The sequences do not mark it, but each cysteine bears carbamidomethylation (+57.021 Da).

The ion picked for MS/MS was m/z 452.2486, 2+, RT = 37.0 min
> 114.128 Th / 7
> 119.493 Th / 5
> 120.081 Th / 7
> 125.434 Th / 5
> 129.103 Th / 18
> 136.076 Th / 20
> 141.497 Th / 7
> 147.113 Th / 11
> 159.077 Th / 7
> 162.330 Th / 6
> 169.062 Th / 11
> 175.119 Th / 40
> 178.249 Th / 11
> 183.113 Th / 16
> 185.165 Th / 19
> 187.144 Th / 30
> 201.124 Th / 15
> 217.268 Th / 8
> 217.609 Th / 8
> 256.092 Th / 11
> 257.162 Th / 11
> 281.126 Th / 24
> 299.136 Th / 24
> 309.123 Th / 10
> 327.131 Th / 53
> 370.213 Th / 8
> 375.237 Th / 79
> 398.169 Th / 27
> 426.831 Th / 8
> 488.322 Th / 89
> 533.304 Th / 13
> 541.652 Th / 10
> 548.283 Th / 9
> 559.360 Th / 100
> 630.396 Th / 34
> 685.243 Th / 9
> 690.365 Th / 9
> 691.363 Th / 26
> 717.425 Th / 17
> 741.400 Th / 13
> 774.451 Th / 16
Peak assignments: 175.119 y1 +R | 375.237 y3 +TV | 488.322 y4 +I | 559.360 y5 +A | 630.396 y6 +A | 717.425 y7 +S | 774.451 y8 +G | 257.162 y2-NH3 | 169.062 b2-H2O | 256.092 b3-H2O | 327.131 b4-H2O | 398.169 b5-H2O | 159.077 a2 | 183.113 TV-H2O internal | 201.124 TV internal
Proposed peptide: EGSAAITVR (0.99)
PTMs: none
Elemental formula: C37H66N12O14
Explained intensity: 62%
Bond coverage: 7 of 8
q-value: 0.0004
Taxon: Caenorhabditis elegans
Order taken from the database: T7-V8

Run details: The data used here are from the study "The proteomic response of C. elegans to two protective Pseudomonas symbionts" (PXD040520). Material from Caenorhabditis elegans was analysed. Digestion: trypsin. The fragmentation method was HCD, and the measurements were made on Orbitrap Fusion Lumos.